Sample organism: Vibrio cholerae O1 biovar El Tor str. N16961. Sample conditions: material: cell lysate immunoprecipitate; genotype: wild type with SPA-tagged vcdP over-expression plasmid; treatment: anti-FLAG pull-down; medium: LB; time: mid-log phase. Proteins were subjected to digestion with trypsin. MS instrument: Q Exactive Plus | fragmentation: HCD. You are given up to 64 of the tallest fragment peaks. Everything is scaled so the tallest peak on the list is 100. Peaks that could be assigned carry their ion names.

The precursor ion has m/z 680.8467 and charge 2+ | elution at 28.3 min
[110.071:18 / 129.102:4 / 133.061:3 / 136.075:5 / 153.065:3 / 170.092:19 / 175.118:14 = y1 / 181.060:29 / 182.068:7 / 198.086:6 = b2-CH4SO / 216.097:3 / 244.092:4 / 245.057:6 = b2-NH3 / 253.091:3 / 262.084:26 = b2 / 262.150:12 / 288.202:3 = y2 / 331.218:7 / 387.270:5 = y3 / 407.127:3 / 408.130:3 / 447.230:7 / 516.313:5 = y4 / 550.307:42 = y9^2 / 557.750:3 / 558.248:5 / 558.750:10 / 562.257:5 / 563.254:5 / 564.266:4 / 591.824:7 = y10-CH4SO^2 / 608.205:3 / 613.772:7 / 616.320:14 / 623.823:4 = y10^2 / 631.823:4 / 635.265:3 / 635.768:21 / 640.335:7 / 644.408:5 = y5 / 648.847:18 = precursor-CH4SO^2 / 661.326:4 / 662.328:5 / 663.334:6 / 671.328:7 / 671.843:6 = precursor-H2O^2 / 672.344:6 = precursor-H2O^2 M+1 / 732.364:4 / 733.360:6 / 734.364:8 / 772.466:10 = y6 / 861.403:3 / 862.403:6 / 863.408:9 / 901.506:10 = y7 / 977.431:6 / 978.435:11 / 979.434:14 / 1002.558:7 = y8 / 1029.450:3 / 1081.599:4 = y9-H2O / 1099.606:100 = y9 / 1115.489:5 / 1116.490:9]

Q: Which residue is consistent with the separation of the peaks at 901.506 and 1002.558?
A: gap=101.052; residue=threonine (T); residue mass=101.048

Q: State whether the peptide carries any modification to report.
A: Yes, the peptide has oxidation on M2.

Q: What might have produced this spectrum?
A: NM(+15.99)PTEQKEVLR, probability 0.99

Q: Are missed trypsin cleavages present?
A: Yes, 1: after K7.